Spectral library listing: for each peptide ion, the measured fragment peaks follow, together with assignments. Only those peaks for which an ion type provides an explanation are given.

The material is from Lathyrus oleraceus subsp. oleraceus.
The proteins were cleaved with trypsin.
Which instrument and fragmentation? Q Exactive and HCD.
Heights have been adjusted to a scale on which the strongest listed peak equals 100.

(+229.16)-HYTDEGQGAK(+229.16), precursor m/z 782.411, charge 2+
110.07[7.0%][H immonium]  136.08[1.5%][Y immonium]  217.08[1.2%][int. TD]  230.17[100.0%][tag ion]  339.23[18.8%][a(1)]
367.23[29.1%][b(1)]  376.28[16.9%][y(1)]  447.31[5.5%][y(2)]  502.30[6.7%][a(2)]  504.33[12.0%][y(3)]
530.29[8.3%][b(2)]  603.34[1.7%][a(3)]  613.33[1.2%][b(3)-H2O]  631.34[2.4%][b(3)]  632.39[4.9%][y(4)]
689.41[12.0%][y(5)]  746.37[14.9%][b(4)]  800.44[4.4%][y(6)-H2O]  818.46[9.7%][y(6)]  847.42[1.9%][a(5)]
875.41[5.2%][b(5)]  932.43[2.9%][b(6)]  933.48[3.2%][y(7)]  1032.50[2.0%][a(7)]  1034.53[4.2%][y(8)]
1060.49[3.5%][b(7)]  1117.52[3.3%][b(8)]  1197.59[7.2%][y(9)]
Probability correct: 0.99

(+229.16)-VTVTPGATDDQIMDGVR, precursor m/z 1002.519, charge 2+
112.09[7.9%][R-NH3 immonium]  155.08[6.4%][int. PG]  157.11[3.7%][y(1)-H2O]  158.09[12.1%][y(1)-NH3]  175.12[32.4%][y(1)]
230.17[80.6%][tag ion]  301.24[22.5%][a(1)]  329.24[27.6%][b(1)]  331.21[100.0%][y(3)]  402.29[7.1%][a(2)]
430.29[43.1%][b(2)]  446.24[22.1%][y(4)]  501.36[11.9%][a(3)]  511.34[7.7%][b(3)-H2O]  529.35[21.1%][b(3)]
630.40[27.6%][b(4)]  801.39[8.4%][y(7)-NH3]  818.42[26.1%][y(7)]  933.44[11.6%][y(8)]  1071.59[8.8%][b(9)]
Probability correct: 0.99

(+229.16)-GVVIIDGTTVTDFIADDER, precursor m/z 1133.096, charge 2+
112.09[4.8%][R-NH3 immonium]  120.08[5.8%][F immonium]  158.09[5.6%][y(1)-NH3]  175.12[39.1%][y(1)]  183.11[2.9%][int. TV-H2O]
201.12[3.6%][int. TV]  217.08[4.1%][int. TD]  230.17[28.2%][tag ion]  245.08[3.4%][int. DE]  259.20[10.6%][a(1)]
263.10[2.0%][int. DF]  286.15[5.0%][y(2)-H2O]  287.14[6.0%][y(2)-NH3]  287.19[52.6%][b(1)]  302.10[2.9%][int. ADD]
304.16[100.0%][y(2)]  316.15[1.8%][int. VTD]  358.26[55.1%][a(2)]  364.15[3.0%][int. TDF]  386.26[94.6%][b(2)]
402.16[5.4%][y(3)-NH3]  419.19[26.1%][y(3)]  457.33[21.0%][a(3)]  477.24[1.9%][int. TDFI]  485.33[92.1%][b(3)]
534.22[3.3%][y(4)]  570.42[9.6%][a(4)]  588.23[3.3%][y(5)-NH3]  598.41[42.1%][b(4)]  605.25[5.5%][y(5)]
711.50[11.0%][b(5)]  718.34[2.6%][y(6)]  826.52[21.0%][b(6)]  865.40[29.8%][y(7)]  883.55[3.0%][b(7)]
984.59[2.6%][b(8)]  1067.63[3.6%][b(9)-H2O]  1085.65[2.5%][b(9)]  1421.66[2.0%][y(13)-H2O]  1439.66[10.1%][y(13)]
1554.68[1.9%][y(14)]
Probability correct: 0.99